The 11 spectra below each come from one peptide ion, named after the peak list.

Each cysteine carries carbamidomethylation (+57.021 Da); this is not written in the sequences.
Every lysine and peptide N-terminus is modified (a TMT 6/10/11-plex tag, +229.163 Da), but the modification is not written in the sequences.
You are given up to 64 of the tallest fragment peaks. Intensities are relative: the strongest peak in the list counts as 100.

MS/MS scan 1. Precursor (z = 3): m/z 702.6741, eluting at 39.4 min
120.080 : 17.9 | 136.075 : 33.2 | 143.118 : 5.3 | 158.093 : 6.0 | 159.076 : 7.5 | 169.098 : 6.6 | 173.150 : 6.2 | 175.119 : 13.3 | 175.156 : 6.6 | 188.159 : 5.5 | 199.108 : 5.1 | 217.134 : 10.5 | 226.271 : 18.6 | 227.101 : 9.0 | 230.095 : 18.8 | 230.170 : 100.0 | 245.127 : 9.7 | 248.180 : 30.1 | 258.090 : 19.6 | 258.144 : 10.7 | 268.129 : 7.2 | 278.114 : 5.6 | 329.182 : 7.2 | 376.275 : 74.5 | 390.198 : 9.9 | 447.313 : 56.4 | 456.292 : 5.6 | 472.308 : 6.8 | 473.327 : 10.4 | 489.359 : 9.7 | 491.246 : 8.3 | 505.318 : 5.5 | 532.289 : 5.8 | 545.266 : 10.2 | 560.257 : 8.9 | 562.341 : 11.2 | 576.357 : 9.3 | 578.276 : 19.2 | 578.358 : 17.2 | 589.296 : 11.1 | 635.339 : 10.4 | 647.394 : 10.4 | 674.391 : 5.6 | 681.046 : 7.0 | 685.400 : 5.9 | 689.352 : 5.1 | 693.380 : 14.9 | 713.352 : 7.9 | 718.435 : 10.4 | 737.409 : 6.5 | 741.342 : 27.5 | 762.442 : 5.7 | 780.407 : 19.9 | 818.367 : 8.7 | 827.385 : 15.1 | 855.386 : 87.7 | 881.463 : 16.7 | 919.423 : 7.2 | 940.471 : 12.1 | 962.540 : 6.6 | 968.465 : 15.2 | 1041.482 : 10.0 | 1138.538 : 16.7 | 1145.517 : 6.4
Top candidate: CTSYNIPCTSDMAK - high
Modifications: only the fixed ones | Precursor neutral mass: 2105.000 Da | Order not fixed by the main ion series: none
What each peak is: imm. Y (136.075) | int PC-28 (230.095) | intact tag (230.170) | int PC (258.090) | int YN (278.114) | y(1) (376.275) | b(1) (390.198) | y(2) (447.313) | b(2) (491.246) | b(3) (578.276) | y(3) (578.358) | y(4) (693.380) | b(4) (741.342) | y(5) (780.407) | a(5) (827.385) | b(5) (855.386) | y(6) (881.463) | a(6) (940.471) | b(6) (968.465) | y(7) (1041.482) | y(8) (1138.538)

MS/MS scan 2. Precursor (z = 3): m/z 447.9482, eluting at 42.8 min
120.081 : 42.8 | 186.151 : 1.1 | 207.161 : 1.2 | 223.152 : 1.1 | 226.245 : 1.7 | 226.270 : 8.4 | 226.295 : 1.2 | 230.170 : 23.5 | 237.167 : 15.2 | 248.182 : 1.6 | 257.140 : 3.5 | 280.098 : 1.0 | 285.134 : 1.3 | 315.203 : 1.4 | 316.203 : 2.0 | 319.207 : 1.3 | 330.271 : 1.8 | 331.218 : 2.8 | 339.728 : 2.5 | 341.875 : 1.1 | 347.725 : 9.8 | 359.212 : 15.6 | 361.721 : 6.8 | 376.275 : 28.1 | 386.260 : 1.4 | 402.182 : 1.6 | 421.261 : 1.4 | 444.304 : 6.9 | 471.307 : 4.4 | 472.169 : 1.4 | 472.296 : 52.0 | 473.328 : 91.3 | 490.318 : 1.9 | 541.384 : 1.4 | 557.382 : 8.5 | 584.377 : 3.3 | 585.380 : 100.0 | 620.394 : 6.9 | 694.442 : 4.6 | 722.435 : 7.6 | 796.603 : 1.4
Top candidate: EILHFPK - high
Modifications: only the fixed ones | Precursor neutral mass: 1340.823 Da | Order not fixed by the main ion series: none
What each peak is: imm. F (120.081) | intact tag (230.170) | y(2)^2 (237.167) | int HF-28 (257.140) | int HF (285.134) | a(1) (331.218) | b(1) (359.212) | b(4)^2 (361.721) | y(1) (376.275) | a(2) (444.304) | b(2) (472.296) | y(2) (473.328) | a(3) (557.382) | b(3) (585.380) | y(3) (620.394) | a(4) (694.442) | b(4) (722.435)

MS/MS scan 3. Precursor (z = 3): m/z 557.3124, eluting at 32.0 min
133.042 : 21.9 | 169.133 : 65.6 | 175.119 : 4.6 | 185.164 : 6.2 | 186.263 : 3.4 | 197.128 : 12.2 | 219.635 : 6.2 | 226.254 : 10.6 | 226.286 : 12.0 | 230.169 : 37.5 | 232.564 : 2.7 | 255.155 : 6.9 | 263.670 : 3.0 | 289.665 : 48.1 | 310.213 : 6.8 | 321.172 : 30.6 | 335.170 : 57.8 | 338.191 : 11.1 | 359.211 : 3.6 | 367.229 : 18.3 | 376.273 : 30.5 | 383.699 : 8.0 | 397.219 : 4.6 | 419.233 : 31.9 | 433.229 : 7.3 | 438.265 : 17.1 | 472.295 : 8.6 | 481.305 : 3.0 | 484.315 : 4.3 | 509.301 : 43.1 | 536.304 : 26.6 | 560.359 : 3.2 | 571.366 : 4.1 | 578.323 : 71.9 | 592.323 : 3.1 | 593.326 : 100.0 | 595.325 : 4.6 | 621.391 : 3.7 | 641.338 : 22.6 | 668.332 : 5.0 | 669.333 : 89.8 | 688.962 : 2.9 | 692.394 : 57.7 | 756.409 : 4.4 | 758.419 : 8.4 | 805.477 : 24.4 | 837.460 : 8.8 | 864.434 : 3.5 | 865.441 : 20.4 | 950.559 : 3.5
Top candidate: HAACPVLVGCK - high
Modifications: only the fixed ones | Precursor neutral mass: 1668.915 Da | Order not fixed by the main ion series: none
What each peak is: imm. C(cam) (133.042) | int PV-28 (169.133) | int PV (197.128) | b(2)^2 (219.635) | intact tag (230.169) | b(3)^2 (255.155) | int PVL (310.213) | b(4)^2 (335.170) | y(4)-17^2 (338.191) | b(1) (367.229) | y(1) (376.273) | b(5)^2 (383.699) | b(6)^2 (433.229) | b(2) (438.265) | a(3) (481.305) | b(3) (509.301) | y(2) (536.304) | y(3) (593.326) | a(4) (641.338) | b(4) (669.333) | y(4) (692.394) | y(5) (805.477)

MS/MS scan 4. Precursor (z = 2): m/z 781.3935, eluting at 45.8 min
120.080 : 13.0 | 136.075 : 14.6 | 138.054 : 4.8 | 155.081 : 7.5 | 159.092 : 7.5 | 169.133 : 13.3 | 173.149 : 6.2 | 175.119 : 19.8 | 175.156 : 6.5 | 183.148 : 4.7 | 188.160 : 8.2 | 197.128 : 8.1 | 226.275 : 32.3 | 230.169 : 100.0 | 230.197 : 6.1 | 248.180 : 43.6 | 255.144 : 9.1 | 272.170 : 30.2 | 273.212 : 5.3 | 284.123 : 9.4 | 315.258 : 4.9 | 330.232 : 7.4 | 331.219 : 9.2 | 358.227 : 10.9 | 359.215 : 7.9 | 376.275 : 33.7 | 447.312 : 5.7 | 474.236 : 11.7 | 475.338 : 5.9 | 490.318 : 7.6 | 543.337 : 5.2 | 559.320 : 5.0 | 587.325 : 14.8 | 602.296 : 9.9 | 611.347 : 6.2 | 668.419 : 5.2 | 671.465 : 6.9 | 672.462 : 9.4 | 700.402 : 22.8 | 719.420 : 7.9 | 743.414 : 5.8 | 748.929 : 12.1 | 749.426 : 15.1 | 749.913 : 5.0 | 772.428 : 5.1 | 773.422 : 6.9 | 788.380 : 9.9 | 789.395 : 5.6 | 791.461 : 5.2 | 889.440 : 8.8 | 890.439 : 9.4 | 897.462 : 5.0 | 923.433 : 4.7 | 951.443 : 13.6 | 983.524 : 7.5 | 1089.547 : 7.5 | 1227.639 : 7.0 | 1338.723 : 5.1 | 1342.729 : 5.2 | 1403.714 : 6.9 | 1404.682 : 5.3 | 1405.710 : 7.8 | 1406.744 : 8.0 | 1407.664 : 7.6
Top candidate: EDQWYPLEPR - high
Modifications: only the fixed ones | Precursor neutral mass: 1560.772 Da | Order not fixed by the main ion series: P6-E8
What each peak is: imm. Y (136.075) | imm. W (159.092) | y(1) (175.119) | intact tag (230.169) | y(2)-17 (255.144) | y(2) (272.170) | a(1) (331.219) | b(1) (359.215) | b(2) (474.236) | b(3) (602.296) | y(5) (611.347) | b(4) (788.380) | b(5) (951.443)

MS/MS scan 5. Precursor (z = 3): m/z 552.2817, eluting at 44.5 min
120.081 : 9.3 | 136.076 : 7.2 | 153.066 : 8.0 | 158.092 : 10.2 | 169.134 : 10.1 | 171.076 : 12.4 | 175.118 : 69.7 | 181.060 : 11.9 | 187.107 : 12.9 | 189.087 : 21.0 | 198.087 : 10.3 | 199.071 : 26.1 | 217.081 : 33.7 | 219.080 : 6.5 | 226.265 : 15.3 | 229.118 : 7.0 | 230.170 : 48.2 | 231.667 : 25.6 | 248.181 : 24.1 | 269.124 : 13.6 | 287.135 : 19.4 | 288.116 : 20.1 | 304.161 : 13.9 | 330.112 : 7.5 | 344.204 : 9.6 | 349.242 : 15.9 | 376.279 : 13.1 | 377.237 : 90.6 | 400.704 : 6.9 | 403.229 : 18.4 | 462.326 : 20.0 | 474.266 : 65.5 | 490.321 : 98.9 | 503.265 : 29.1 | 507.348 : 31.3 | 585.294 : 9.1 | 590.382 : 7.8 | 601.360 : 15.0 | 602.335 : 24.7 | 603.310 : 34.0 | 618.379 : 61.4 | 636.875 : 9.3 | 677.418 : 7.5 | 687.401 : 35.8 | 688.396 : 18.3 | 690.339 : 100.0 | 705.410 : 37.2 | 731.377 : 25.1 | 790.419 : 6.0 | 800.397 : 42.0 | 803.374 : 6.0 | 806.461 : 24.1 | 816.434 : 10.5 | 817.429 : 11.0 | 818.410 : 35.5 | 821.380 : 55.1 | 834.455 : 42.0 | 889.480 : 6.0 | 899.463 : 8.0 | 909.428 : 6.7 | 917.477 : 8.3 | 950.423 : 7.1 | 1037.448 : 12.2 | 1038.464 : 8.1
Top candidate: FIQSEMSEAVER - high
Modifications: only the fixed ones | Precursor neutral mass: 1653.823 Da | Order not fixed by the main ion series: none
What each peak is: imm. F (120.081) | y(1)-17 (158.092) | y(1) (175.118) | int SE-28 (189.087) | int SE-18 (199.071) | int SE (217.081) | int MS (219.080) | int VE (229.118) | intact tag (230.170) | y(2)-17 (287.135) | int SEA (288.116) | y(2) (304.161) | a(1) (349.242) | b(1) (377.237) | y(3) (403.229) | a(2) (462.326) | y(4) (474.266) | b(2) (490.321) | y(5)-18 (585.294) | a(3) (590.382) | y(5) (603.310) | b(3) (618.379) | a(4) (677.418) | b(4)-18 (687.401) | y(6) (690.339) | b(4) (705.410) | y(7)-18 (803.374) | a(5) (806.461) | b(5)-17 (817.429) | y(7) (821.380) | b(5) (834.455) | y(8) (950.423) | y(9) (1037.448)

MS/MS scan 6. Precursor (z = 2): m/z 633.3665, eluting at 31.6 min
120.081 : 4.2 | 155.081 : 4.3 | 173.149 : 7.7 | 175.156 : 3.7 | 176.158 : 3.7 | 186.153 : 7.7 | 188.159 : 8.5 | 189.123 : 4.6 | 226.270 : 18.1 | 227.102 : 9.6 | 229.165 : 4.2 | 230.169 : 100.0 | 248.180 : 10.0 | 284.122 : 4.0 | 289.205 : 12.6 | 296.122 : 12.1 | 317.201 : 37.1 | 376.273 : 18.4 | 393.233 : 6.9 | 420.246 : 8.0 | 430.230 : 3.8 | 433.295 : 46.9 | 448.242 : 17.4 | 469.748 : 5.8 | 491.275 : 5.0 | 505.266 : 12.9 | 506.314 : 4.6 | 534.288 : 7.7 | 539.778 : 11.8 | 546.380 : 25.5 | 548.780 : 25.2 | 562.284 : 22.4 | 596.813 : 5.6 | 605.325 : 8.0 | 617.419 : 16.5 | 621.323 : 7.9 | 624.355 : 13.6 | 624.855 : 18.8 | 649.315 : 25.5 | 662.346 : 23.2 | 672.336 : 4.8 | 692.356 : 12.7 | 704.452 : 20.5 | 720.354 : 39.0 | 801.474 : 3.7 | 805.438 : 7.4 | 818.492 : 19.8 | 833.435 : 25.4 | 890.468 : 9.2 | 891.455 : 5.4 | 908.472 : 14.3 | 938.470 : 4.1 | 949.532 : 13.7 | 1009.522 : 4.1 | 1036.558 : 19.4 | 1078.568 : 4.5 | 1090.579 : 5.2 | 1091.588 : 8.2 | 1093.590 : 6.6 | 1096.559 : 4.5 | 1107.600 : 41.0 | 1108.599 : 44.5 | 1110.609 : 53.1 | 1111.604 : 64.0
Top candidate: SMNSALGK - high
Modifications: only the fixed ones | Precursor neutral mass: 1264.718 Da | Order not fixed by the main ion series: none
What each peak is: intact tag (230.169) | a(1) (289.205) | b(1) (317.201) | y(1) (376.273) | a(2) (420.246) | b(2)-18 (430.230) | y(2) (433.295) | b(2) (448.242) | a(3) (534.288) | y(3) (546.380) | b(3) (562.284) | y(4) (617.419) | a(4) (621.323) | precursor-18^2 (624.355) | precursor-17^2 (624.855) | b(4) (649.315) | a(5) (692.356) | y(5) (704.452) | b(5) (720.354) | a(6) (805.438) | y(6) (818.492) | b(6) (833.435) | y(7) (949.532)

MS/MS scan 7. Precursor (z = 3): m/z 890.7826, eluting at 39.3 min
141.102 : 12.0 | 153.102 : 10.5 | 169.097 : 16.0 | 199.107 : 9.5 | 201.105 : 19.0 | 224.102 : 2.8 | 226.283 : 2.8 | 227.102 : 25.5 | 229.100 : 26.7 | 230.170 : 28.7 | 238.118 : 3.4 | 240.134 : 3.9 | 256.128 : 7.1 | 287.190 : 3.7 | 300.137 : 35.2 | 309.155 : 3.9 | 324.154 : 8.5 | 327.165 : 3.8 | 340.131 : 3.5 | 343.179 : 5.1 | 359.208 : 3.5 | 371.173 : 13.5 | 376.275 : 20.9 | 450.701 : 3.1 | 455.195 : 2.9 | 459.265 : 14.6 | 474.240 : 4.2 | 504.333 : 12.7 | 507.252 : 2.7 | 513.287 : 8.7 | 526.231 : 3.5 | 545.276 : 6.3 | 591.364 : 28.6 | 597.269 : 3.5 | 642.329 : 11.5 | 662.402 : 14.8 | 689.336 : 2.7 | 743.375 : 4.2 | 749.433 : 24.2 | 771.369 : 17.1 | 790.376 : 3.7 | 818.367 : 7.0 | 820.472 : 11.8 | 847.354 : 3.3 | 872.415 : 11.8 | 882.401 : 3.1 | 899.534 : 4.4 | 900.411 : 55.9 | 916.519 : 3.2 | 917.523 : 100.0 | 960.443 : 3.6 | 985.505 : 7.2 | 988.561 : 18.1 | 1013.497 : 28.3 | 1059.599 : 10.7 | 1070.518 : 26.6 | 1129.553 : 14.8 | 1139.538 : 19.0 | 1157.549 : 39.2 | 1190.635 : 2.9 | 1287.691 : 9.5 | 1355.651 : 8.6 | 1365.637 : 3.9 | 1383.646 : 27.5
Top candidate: GPEEEEIGSPEPMAAPASASQK - high
Modifications: only the fixed ones | Precursor neutral mass: 2669.326 Da | Order not fixed by the main ion series: P2-E3, P10-E11
What each peak is: int AP-28 (141.102) | int AP (169.097) | int PE-28 (199.107) | int PM-28 (201.105) | int PE (227.102) | int PM (229.100) | intact tag (230.170) | int PAS-18 (238.118) | int AAP (240.134) | int PAS (256.128) | b(1) (287.190) | int PMA (300.137) | int PEP (324.154) | int APAS (327.165) | int PMAA (371.173) | y(1) (376.275) | int PEPM (455.195) | y(7)^2 (459.265) | y(2) (504.333) | b(3) (513.287) | int PEPMA (526.231) | y(3) (591.364) | int PEPMAA (597.269) | b(4) (642.329) | y(4) (662.402) | a(5) (743.375) | y(5) (749.433) | b(5) (771.369) | y(6) (820.472) | a(6) (872.415) | b(6)-18 (882.401) | b(6) (900.411) | y(7) (917.523) | a(7) (985.505) | y(8) (988.561) | b(7) (1013.497) | y(9) (1059.599) | b(8) (1070.518) | a(9) (1129.553) | b(9)-18 (1139.538) | b(9) (1157.549) | y(10) (1190.635) | y(11) (1287.691) | a(11) (1355.651) | b(11)-18 (1365.637) | b(11) (1383.646)

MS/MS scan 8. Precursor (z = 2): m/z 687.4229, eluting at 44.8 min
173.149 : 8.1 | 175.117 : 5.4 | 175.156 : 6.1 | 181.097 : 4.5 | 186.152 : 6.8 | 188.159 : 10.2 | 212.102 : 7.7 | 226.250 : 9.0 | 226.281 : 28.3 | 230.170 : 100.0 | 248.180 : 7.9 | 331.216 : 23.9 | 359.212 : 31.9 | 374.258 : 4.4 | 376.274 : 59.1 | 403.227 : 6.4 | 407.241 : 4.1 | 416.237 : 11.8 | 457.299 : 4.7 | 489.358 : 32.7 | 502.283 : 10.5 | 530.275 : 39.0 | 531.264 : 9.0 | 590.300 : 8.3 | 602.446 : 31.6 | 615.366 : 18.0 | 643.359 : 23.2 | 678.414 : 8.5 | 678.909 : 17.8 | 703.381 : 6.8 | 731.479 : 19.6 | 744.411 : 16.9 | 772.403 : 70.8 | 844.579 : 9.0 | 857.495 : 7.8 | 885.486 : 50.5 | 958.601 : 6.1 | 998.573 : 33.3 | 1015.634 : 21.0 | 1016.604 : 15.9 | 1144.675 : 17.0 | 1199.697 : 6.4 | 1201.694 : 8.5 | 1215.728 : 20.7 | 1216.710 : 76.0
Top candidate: EGNLELLK - high
Modifications: only the fixed ones | Precursor neutral mass: 1372.831 Da | Order not fixed by the main ion series: none
What each peak is: intact tag (230.170) | a(1) (331.216) | b(1) (359.212) | y(1) (376.274) | b(2) (416.237) | y(2) (489.358) | a(3) (502.283) | b(3) (530.275) | y(3) (602.446) | a(4) (615.366) | b(4) (643.359) | precursor-18^2 (678.414) | precursor-17^2 (678.909) | y(4) (731.479) | a(5) (744.411) | b(5) (772.403) | a(6) (857.495) | b(6) (885.486) | y(6) (958.601) | b(7) (998.573) | y(7) (1015.634)

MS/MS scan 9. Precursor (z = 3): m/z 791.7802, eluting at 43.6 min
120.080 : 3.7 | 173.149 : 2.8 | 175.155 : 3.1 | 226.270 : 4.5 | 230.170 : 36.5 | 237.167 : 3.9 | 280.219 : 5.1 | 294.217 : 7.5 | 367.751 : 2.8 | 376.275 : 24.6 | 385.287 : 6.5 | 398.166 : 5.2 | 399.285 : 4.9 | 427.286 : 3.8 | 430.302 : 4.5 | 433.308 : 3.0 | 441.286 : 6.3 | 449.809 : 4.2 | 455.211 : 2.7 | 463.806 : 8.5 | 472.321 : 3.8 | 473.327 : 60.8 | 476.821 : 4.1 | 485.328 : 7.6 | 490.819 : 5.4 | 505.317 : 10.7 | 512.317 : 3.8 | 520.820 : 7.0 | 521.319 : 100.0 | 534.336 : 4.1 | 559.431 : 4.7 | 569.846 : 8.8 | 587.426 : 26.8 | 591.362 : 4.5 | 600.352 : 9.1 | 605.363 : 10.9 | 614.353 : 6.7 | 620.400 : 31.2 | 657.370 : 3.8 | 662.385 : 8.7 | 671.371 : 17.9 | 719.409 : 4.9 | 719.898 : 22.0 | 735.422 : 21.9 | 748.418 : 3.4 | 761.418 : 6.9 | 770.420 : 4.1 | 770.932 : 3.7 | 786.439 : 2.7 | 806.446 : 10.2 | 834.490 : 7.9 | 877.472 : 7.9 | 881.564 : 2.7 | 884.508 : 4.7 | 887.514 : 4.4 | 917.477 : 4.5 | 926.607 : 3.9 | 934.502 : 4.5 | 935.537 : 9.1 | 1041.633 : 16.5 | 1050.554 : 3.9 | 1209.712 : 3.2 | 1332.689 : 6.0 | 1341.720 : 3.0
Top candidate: KPIEDPANDTVDFPK - high
Modifications: only the fixed ones | Precursor neutral mass: 2372.319 Da | Order not fixed by the main ion series: P2-I3
What each peak is: imm. F (120.080) | intact tag (230.170) | y(2)^2 (237.167) | b(1)^2 (294.217) | y(1) (376.275) | int DPAN (398.166) | b(3)^2 (399.285) | int PIED (455.211) | b(4)^2 (463.806) | y(2) (473.327) | b(5)-18^2 (512.317) | b(5)^2 (521.319) | a(1) (559.431) | b(6)^2 (569.846) | b(1) (587.426) | b(7)^2 (605.363) | y(3) (620.400) | b(8)^2 (662.385) | b(9)^2 (719.898) | y(4) (735.422) | b(10)-18^2 (761.418) | b(10)^2 (770.420) | y(5) (834.490) | b(12)^2 (877.472) | b(4) (926.607) | y(6) (935.537) | b(5) (1041.633) | y(7) (1050.554) | b(7) (1209.712) | y(10) (1332.689)

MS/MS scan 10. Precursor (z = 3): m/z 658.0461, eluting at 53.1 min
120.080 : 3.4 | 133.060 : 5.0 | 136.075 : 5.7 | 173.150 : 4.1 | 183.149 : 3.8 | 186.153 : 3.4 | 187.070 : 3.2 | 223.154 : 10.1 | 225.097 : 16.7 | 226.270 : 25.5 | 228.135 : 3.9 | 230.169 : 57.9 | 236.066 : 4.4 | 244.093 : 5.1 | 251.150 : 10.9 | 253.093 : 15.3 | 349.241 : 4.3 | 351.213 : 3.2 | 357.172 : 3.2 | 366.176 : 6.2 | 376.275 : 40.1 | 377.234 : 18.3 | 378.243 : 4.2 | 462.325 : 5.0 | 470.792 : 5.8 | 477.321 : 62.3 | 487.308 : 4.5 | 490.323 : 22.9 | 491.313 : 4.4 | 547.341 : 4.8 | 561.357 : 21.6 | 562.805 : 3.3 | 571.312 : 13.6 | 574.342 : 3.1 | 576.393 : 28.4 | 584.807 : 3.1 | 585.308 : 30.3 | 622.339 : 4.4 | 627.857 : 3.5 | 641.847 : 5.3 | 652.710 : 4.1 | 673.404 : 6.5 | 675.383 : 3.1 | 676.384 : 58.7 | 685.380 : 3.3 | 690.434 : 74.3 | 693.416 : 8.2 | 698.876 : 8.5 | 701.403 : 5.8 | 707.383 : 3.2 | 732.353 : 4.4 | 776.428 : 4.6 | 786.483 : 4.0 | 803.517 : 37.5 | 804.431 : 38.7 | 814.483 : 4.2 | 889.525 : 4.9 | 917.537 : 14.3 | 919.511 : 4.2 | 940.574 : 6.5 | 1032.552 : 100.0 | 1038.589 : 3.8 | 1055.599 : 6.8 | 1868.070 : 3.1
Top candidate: FIADQLDHLNVTK - high
Modifications: only the fixed ones | Precursor neutral mass: 1971.116 Da | Order not fixed by the main ion series: none
What each peak is: imm. F (120.080) | int AD (187.070) | int HL-28 (223.154) | int DH-28 (225.097) | int LN (228.135) | intact tag (230.169) | int DQ (244.093) | int HL (251.150) | int DH (253.093) | a(1) (349.241) | int LDH (366.176) | y(1) (376.275) | b(1) (377.234) | a(2) (462.325) | y(6)^2 (470.792) | y(2) (477.321) | b(2) (490.323) | b(3) (561.357) | y(3) (576.393) | b(8)^2 (585.308) | b(9)^2 (641.847) | y(4)-17 (673.404) | b(4) (676.384) | y(4) (690.434) | b(10)^2 (698.876) | y(5)-17 (786.483) | y(5) (803.517) | b(5) (804.431) | a(6) (889.525) | b(6) (917.537) | y(6) (940.574) | b(7) (1032.552) | y(7)-17 (1038.589) | y(7) (1055.599)

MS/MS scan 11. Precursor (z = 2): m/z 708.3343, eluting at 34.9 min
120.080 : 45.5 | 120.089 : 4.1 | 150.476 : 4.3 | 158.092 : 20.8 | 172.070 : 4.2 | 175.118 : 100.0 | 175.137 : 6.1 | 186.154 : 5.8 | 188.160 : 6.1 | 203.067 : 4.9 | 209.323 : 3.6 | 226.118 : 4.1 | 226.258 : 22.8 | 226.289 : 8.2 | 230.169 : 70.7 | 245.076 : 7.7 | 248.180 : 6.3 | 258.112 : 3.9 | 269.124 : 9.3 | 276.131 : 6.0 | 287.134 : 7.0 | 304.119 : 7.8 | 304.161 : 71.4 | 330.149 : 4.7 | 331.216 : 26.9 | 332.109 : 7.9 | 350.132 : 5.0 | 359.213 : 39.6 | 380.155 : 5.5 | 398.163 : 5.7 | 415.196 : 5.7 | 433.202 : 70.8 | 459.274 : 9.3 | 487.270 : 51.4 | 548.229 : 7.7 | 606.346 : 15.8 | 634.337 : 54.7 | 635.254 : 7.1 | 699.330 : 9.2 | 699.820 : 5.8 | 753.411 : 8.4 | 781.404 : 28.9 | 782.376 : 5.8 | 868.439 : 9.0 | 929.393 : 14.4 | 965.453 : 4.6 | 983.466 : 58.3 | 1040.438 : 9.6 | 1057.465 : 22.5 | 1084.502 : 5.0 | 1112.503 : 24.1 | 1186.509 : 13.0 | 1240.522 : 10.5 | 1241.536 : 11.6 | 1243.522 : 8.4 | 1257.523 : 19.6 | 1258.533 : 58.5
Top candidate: EQFFSDEER - high
Modifications: only the fixed ones | Precursor neutral mass: 1414.654 Da | Order not fixed by the main ion series: none
What each peak is: imm. F (120.080) | y(1)-17 (158.092) | y(1) (175.118) | int SD (203.067) | intact tag (230.169) | int DE (245.076) | int QF (276.131) | y(2)-17 (287.134) | y(2) (304.161) | a(1) (331.216) | int SDE (332.109) | int FSD (350.132) | b(1) (359.213) | y(3)-18 (415.196) | y(3) (433.202) | a(2) (459.274) | b(2) (487.270) | y(4) (548.229) | a(3) (606.346) | b(3) (634.337) | y(5) (635.254) | precursor-18^2 (699.330) | precursor-17^2 (699.820) | a(4) (753.411) | b(4) (781.404) | b(5) (868.439) | y(7) (929.393) | b(6)-18 (965.453) | b(6) (983.466) | y(8)-17 (1040.438) | y(8) (1057.465) | b(7) (1112.503) | b(8) (1241.536)

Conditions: The biological material was derived from Homo sapiens. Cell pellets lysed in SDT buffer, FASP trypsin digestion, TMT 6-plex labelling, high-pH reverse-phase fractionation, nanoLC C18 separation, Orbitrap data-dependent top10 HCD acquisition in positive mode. The proteins were cleaved with trypsin. MS/MS on Orbitrap Fusion, fragmentation by HCD.